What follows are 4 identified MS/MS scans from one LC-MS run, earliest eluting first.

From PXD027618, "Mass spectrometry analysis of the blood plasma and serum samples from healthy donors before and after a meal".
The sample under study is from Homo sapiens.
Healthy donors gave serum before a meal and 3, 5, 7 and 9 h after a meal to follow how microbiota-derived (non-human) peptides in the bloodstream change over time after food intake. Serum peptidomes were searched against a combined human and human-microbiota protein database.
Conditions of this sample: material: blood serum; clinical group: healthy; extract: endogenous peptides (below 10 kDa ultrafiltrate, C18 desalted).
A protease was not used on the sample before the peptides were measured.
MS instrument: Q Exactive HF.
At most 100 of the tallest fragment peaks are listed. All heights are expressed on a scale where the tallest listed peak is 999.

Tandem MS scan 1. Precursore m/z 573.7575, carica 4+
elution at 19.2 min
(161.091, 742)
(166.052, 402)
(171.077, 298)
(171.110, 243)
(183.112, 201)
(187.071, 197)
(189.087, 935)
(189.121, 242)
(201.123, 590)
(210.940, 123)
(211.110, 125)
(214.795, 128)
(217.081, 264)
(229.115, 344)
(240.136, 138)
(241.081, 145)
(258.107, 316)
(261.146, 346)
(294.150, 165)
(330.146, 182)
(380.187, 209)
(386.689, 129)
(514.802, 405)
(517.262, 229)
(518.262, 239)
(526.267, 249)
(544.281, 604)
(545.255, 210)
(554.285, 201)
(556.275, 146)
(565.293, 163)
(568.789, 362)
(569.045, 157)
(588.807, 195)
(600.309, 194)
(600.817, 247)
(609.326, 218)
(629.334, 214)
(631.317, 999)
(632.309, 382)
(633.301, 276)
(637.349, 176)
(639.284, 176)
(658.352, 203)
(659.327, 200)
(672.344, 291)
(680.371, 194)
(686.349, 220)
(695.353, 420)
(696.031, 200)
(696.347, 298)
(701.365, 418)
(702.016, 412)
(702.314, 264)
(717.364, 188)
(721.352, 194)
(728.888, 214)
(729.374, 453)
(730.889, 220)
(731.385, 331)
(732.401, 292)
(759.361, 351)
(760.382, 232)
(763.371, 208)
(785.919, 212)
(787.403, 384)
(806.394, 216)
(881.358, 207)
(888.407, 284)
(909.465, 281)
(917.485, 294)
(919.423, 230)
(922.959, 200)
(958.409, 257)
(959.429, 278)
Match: TSSTSYNRGDSTFESKSYKM(ox)
Conf.: confident
Modified residues: oxidation on M20
Measured neutral mass: 2291.001 Da
Peaks accounted for: 161.09 [a(2)], 166.05 [y(1)], 171.08 [b(2)-H2O], 189.09 [b(2)], 229.12 [y(3)++], 258.11 [b(3)-H2O], 294.15 [y(2)], 380.19 [y(6)++], 518.26 [y(8)++], 568.79 [y(9)++], 639.28 [y(16)+++], 672.34 [y(5)], 759.36 [y(6)], 888.41 [y(7)], 958.41 [y(16)++]

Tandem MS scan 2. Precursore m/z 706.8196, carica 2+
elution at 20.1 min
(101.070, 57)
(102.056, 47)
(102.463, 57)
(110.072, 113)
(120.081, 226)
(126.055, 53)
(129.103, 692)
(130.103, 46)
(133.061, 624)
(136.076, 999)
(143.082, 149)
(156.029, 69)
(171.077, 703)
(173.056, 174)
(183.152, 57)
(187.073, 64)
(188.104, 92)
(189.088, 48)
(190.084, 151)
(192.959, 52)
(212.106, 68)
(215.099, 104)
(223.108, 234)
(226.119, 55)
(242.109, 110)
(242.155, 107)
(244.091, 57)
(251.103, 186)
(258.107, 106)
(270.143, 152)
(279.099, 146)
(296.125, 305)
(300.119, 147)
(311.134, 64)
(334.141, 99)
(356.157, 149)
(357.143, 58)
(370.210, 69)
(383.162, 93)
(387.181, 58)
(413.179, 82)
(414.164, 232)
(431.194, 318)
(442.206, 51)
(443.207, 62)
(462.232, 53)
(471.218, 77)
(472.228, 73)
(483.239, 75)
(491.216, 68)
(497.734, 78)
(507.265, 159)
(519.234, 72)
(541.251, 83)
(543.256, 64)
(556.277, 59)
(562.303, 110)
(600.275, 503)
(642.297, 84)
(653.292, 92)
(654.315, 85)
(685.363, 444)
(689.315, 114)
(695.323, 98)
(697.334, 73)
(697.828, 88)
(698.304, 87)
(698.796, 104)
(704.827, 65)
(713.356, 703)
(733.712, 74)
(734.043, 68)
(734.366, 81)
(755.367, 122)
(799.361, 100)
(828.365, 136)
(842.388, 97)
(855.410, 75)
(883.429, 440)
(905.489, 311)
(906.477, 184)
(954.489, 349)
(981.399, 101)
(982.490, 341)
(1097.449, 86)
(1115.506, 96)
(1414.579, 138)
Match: YSKQFTSSTSYN
Conf.: probable
Modified residues: none
Measured neutral mass: 1411.625 Da
Peaks accounted for: 101.07 [Q immonium], 120.08 [F immonium], 133.06 [y(1)], 136.08 [Y immonium], 223.11 [a(2)], 251.10 [b(2)], 279.10 [y(2)-NH3], 296.13 [y(2)], 383.16 [y(3)], 413.18 [b(7)-NH3++], 507.27 [b(4)], 654.32 [b(5)], 697.83 [precursor-H2O++], 698.30 [precursor-NH3++], 698.80 [precursor-NH3++ iso1], 755.37 [b(6)], 842.39 [b(7)]

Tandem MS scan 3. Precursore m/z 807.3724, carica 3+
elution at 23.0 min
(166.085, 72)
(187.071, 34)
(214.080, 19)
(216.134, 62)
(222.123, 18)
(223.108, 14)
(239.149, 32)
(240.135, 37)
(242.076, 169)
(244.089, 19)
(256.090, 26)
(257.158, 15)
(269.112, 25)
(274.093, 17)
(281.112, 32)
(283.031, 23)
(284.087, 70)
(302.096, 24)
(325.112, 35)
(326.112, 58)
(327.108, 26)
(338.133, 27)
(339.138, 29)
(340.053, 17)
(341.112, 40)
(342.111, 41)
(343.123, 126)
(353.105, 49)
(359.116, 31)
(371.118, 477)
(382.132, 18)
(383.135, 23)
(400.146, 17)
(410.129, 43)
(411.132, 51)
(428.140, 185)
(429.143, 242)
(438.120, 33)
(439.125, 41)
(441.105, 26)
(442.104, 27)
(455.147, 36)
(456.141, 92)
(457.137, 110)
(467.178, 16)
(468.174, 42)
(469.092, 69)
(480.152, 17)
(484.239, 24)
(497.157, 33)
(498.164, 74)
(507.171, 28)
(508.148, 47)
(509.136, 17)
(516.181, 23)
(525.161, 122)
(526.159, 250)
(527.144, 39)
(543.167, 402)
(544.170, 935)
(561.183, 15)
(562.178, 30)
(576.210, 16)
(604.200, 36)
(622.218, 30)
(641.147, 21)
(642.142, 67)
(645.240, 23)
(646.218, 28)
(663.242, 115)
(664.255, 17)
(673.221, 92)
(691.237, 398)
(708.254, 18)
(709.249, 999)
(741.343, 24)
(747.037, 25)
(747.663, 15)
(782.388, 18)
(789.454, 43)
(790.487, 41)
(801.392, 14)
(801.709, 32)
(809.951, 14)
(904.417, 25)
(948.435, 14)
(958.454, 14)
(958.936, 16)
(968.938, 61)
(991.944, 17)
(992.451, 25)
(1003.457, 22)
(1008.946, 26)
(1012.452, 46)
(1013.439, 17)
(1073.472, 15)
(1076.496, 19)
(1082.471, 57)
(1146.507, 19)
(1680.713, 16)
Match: KQFTSSTSYNRGDSTFESKSY
Conf.: probable
Modified residues: none
Measured neutral mass: 2419.095 Da
Peaks accounted for: 239.15 [b(2)-H2O], 240.14 [b(2)-NH3], 257.16 [b(2)], 269.11 [y(2)], 484.24 [y(4)], 801.71 [precursor-NH3+++], 904.42 [b(16)++], 948.44 [y(8)], 968.94 [b(17)++], 1003.46 [b(18)-H2O++], 1008.95 [y(18)++], 1012.45 [b(18)++], 1013.44 [b(9)-NH3], 1073.47 [y(19)-H2O++], 1076.50 [b(19)++], 1082.47 [y(19)++], 1146.51 [y(20)++]

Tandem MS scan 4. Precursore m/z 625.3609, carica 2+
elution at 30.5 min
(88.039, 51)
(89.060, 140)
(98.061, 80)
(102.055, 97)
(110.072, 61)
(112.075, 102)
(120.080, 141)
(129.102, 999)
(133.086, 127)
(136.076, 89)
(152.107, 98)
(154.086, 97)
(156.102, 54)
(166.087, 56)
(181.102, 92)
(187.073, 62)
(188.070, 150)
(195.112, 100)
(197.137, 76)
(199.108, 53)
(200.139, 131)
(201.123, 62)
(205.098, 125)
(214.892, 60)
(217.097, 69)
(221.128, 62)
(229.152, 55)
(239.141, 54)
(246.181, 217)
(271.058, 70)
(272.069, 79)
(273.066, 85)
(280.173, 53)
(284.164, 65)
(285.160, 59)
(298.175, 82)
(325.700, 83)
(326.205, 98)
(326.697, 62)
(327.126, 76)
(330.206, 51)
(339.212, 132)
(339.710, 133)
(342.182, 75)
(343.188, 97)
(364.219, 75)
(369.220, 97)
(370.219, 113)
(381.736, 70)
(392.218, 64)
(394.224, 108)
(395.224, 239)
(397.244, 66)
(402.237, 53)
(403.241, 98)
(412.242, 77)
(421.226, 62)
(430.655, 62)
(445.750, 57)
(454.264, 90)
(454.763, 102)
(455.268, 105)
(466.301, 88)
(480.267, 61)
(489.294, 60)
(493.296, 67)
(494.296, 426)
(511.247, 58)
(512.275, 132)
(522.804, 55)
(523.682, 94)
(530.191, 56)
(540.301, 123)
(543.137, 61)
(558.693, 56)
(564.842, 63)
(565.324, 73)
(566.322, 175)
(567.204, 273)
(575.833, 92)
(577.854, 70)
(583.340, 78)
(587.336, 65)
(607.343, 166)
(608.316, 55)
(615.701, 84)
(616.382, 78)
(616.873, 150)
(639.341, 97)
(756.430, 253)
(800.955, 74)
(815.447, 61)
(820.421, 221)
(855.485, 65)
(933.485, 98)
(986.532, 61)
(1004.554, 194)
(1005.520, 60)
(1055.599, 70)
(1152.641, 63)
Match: PPTVVPGGDLAKV
Conf.: probable
Modified residues: none
Measured neutral mass: 1248.707 Da
Peaks accounted for: 88.04 [D immonium], 195.11 [b(2)], 229.15 [y(2)-NH3], 246.18 [y(2)], 395.22 [b(4)], 466.30 [a(5)], 494.30 [b(5)], 756.43 [y(8)], 820.42 [b(9)], 855.49 [y(9)], 933.49 [b(10)], 986.53 [b(11)-H2O], 1004.55 [b(11)], 1055.60 [y(11)], 1152.64 [y(12)]